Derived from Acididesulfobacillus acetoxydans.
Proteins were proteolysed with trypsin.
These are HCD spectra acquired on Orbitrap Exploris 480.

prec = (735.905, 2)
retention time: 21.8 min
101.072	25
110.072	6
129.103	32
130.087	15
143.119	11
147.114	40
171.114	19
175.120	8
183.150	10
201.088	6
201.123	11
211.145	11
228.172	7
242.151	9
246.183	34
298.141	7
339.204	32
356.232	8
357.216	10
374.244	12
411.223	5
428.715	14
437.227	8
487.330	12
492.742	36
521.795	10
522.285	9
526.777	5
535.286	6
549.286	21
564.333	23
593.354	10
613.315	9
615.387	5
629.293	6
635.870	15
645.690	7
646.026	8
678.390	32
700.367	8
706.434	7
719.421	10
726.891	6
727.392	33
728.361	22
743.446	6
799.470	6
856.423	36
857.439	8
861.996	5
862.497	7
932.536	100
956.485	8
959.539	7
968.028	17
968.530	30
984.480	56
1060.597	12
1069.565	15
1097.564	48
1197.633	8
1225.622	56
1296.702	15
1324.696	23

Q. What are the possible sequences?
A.
- DLDREVQQLQVK: 99%

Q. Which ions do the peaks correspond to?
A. imm(Q) 101.072; y1-H2O+ 129.103; y1-NH3+ 130.087; y1+ 147.114; a2+ 201.123; y2-H2O+ 228.172; QL internal 242.151; y2+ 246.183; y3-H2O+ 356.232; y3-NH3+ 357.216; y3+ 374.244; b7++ 428.715; y4+ 487.330; b8++ 492.742; b9++ 549.286; y9++ 564.333; b10++ 613.315; y5+ 615.387; b5+ 629.293; y11++ 678.390; a6+ 700.367; precursor-NH3++ 727.392; b6+ 728.361; y6+ 743.446; b7+ 856.423; a8+ 956.485; b8+ 984.480; a9+ 1069.565; b9+ 1097.564; a10+ 1197.633; b10+ 1225.622; a11+ 1296.702; b11+ 1324.696

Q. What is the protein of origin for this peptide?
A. Alanine--tRNA ligase (alaS, A0A8S0WYL7), residues 740 to 751.

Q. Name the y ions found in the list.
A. y1, y2, y3, y4, y5, y6, y9 and y11.

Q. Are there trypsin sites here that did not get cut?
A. 1: after R4.

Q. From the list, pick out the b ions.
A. b5, b6, b7, b8, b9, b10 and b11.